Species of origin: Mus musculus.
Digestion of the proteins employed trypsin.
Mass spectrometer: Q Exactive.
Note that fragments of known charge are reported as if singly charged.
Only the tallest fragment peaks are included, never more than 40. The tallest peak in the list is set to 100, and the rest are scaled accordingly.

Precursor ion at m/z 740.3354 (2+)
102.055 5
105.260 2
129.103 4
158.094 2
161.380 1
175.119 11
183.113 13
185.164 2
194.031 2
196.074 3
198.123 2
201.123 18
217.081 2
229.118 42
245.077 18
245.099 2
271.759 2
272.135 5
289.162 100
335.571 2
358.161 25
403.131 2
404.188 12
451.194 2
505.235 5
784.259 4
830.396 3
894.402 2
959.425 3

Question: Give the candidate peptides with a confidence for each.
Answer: IDEVEEM(+15.99)LTN(+0.98)NR
P(correct): 98%

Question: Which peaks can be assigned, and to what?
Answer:
* 289.162 = y2
* 229.118 = b2
* 358.161 = b3
* 201.123 = a2
* 245.077 = internal DE
* 404.188 = y3
* 175.119 = y1
* 102.055 = immonium E
* 272.135 = y2-NH3
* 505.235 = y4
* 830.396 = y7-CH4SO
* 894.402 = y7
* 158.094 = y1-NH3
* 217.081 = internal TN(+0.98)

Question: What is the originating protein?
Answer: NADH dehydrogenase [ubiquinone] iron-sulfur protein 2, mitochondrial (Ndufs2, Q91WD5), residues 255 to 266.

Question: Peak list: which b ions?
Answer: b2 and b3.

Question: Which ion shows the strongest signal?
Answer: Identity of m/z 289.162: y2 - the last 2 residues (NR), charge 1+.